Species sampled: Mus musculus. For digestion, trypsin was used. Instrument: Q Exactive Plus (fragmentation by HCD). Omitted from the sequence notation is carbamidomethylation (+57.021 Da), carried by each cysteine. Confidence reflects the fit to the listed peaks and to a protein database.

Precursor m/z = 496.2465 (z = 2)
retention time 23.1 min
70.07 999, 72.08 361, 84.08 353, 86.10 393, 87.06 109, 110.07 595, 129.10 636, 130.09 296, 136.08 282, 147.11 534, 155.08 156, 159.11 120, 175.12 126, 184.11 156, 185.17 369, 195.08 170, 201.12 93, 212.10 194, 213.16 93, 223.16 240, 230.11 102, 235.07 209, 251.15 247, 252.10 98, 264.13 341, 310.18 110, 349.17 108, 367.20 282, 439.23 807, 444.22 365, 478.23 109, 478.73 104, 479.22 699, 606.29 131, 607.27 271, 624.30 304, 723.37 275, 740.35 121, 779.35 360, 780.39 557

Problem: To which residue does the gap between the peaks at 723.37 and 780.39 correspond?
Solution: It works out to 57.02, which fits glycine (G) (residue mass 57.02).

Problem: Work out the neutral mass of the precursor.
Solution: 990.478 Da, from (m/z − 1.00728) × 2.

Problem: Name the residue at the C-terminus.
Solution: Residue: lysine (K).

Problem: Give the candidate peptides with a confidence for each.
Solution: NPGVQEGYK
Posterior probability: 0.99

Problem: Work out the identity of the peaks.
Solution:
70.07: P immonium
72.08: V immonium
84.08: K-NH3 immonium
87.06: a1
129.10: y1-H2O
130.09: y1-NH3
136.08: Y immonium
147.11: y1
155.08: int(PG)
184.11: a2
195.08: b2-NH3
212.10: b2
252.10: b3-NH3
310.18: y2
367.20: y3
439.23: y8++
478.23: y4-H2O
479.22: b5-NH3
606.29: y5-H2O
624.30: y5
723.37: y6
780.39: y7